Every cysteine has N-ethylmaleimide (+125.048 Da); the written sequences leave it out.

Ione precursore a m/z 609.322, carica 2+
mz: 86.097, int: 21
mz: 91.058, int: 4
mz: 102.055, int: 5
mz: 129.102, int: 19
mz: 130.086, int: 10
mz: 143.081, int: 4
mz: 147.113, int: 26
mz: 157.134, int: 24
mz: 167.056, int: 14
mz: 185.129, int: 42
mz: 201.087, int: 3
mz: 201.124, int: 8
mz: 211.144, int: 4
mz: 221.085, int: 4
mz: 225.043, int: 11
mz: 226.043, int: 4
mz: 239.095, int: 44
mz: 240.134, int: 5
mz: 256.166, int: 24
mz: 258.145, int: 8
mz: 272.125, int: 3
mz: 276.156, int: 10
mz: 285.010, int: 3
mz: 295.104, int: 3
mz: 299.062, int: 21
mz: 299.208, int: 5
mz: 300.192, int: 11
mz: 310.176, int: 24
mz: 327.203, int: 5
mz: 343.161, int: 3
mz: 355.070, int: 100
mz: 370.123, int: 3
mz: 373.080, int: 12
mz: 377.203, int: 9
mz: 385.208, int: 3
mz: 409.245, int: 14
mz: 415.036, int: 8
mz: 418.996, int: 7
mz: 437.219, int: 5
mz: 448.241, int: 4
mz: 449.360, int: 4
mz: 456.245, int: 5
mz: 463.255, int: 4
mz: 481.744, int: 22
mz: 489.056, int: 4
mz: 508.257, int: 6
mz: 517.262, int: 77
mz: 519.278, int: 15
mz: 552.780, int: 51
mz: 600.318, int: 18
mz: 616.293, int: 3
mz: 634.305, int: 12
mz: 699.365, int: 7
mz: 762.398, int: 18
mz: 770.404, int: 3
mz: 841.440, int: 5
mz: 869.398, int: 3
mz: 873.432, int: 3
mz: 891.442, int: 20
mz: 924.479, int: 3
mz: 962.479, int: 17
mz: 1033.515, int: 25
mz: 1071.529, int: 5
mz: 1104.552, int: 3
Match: LAAAEKDAATEK
Confidence: 99%
Mods: none | Theoretical neutral mass: 1216.6299 Da
Peak assignments:
mz: 86.097, int: 21 immonium L/I
mz: 91.058, int: 4 unknown
mz: 102.055, int: 5 immonium E
mz: 129.102, int: 19 y1-18
mz: 130.086, int: 10 y1-17
mz: 143.081, int: 4 int(AA)
mz: 147.113, int: 26 y1
mz: 157.134, int: 24 a2
mz: 167.056, int: 14 unknown
mz: 185.129, int: 42 b2
mz: 201.087, int: 3 int(AE)
mz: 201.124, int: 8 unknown
mz: 211.144, int: 4 unknown
mz: 221.085, int: 4 unknown
mz: 225.043, int: 11 unknown
mz: 226.043, int: 4 unknown
mz: 239.095, int: 44 unknown
mz: 240.134, int: 5 unknown
mz: 256.166, int: 24 b3
mz: 258.145, int: 8 y2-18
mz: 272.125, int: 3 int(AAE)
mz: 276.156, int: 10 y2
mz: 285.010, int: 3 unknown
mz: 295.104, int: 3 unknown
mz: 299.062, int: 21 unknown
mz: 299.208, int: 5 a4
mz: 300.192, int: 11 unknown
mz: 310.176, int: 24 unknown
mz: 327.203, int: 5 b4
mz: 343.161, int: 3 int(AAAE)
mz: 355.070, int: 100 unknown
mz: 370.123, int: 3 unknown
mz: 373.080, int: 12 unknown
mz: 377.203, int: 9 y3
mz: 385.208, int: 3 unknown
mz: 409.245, int: 14 unknown
mz: 415.036, int: 8 unknown
mz: 418.996, int: 7 unknown
mz: 437.219, int: 5 y8-18^2
mz: 448.241, int: 4 y4
mz: 449.360, int: 4 unknown
mz: 456.245, int: 5 b5
mz: 463.255, int: 4 unknown
mz: 481.744, int: 22 y9^2
mz: 489.056, int: 4 unknown
mz: 508.257, int: 6 y10-18^2
mz: 517.262, int: 77 y10^2
mz: 519.278, int: 15 y5
mz: 552.780, int: 51 y11^2
mz: 600.318, int: 18 p-18^2
mz: 616.293, int: 3 y6-18
mz: 634.305, int: 12 y6
mz: 699.365, int: 7 b7
mz: 762.398, int: 18 y7
mz: 770.404, int: 3 b8
mz: 841.440, int: 5 b9
mz: 869.398, int: 3 unknown
mz: 873.432, int: 3 y8-18
mz: 891.442, int: 20 y8
mz: 924.479, int: 3 b10-18
mz: 962.479, int: 17 y9
mz: 1033.515, int: 25 y10
mz: 1071.529, int: 5 b11
mz: 1104.552, int: 3 y11

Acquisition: Source organism: Drosophila melanogaster. Experimental condition: strain: S2R+; material: cells; genotype: control knockdown (lacZ dsRNA). Digestion was done with trypsin. Fragmentation: HCD; instrument: Q Exactive Plus.